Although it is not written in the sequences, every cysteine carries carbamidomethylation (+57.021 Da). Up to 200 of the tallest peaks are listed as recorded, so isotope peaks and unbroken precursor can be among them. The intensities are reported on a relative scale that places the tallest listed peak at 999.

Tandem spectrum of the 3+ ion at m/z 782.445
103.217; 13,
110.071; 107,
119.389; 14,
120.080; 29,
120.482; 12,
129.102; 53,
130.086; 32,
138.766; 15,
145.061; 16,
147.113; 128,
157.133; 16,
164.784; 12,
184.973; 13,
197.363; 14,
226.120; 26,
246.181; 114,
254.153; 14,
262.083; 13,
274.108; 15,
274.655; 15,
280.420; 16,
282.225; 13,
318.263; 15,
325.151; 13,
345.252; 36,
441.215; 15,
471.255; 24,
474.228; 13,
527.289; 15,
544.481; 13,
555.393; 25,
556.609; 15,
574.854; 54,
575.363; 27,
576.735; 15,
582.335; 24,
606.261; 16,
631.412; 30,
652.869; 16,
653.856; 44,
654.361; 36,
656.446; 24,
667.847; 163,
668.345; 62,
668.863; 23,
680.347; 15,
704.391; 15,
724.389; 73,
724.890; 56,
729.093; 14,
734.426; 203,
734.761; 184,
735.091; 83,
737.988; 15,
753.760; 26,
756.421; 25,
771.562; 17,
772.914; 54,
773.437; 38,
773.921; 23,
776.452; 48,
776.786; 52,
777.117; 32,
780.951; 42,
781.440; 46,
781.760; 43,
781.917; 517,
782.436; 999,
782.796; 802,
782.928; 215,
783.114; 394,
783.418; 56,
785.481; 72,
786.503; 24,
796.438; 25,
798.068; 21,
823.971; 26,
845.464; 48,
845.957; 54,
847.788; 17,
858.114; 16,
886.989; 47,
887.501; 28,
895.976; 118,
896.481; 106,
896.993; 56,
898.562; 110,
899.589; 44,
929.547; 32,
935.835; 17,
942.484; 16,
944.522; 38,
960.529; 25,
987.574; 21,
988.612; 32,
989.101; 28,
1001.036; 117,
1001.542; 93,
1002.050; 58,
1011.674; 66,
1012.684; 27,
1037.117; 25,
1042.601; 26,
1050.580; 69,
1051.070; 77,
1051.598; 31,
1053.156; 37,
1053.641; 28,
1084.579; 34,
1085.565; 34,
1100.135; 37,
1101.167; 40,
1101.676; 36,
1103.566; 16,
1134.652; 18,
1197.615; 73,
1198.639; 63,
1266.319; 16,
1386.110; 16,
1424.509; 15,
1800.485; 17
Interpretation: GSPQAISRASELHLLETPLVVK (confident)
Modifications: none | Intensity explained: 34% | Bond coverage: 12 of 21 | Protein match: Protein ELYS (AHCTF1, Q8WYP5) | Measured neutral mass: 2344.313 Da
Marked peaks: 734.43 y20+++, 734.76 y20+++ isotope, 667.85 b13++, 147.11 y1, 895.98 b17++, 1001.04 b19++, 246.18 y2, 898.56 y8, 110.07 imm. H, 896.48 b17++ isotope, 1001.54 b19++ isotope, 735.09 y20+++ 2nd isotope, 724.39 b14++, 1197.62 b12, 785.48 y7, 1050.58 b20++, 668.35 b13++ isotope, 1002.05 b19++ 2nd isotope, 724.89 b14++ isotope, 574.85 y10++, 129.10 y1-H2O, 776.79 p-H2O+++ isotope, 776.45 p-H2O+++, 845.46 b16++, 886.99 b17-H2O++, 1100.14 b21++, 345.25 y3, 777.12 p-H2O+++ 2nd isotope, 130.09 y1-NH3, 631.41 y11++, 887.50 y16-H2O++, 226.12 internal PQ, 555.39 y5, 656.45 y6, 145.06 b2, 441.22 b5

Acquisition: The sample analysed here came from Homo sapiens. The digest was prepared with trypsin. The fragments were produced by HCD.